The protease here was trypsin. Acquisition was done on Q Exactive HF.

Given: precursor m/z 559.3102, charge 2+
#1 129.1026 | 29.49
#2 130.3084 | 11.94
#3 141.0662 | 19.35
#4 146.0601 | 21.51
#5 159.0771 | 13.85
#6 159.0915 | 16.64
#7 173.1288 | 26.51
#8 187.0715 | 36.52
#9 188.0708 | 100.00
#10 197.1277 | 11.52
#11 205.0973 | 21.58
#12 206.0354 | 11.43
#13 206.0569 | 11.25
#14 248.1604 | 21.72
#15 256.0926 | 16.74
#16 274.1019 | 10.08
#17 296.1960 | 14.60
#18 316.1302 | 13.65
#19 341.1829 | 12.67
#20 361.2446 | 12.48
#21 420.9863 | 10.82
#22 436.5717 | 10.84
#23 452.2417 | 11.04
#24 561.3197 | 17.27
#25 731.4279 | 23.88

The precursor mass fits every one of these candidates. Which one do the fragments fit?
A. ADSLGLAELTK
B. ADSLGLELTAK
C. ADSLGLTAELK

Result: A, ADSLGLAELTK. Matched b and y ions: 6 for A, 4 for B and 4 for C.

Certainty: 0.99
Ion assignments:
187.0715 b2
129.1026 y1-H2O
731.4279 y7
248.1604 y2
561.3197 y5
256.0926 b3-H2O
159.0771 a2
361.2446 y3
274.1019 b3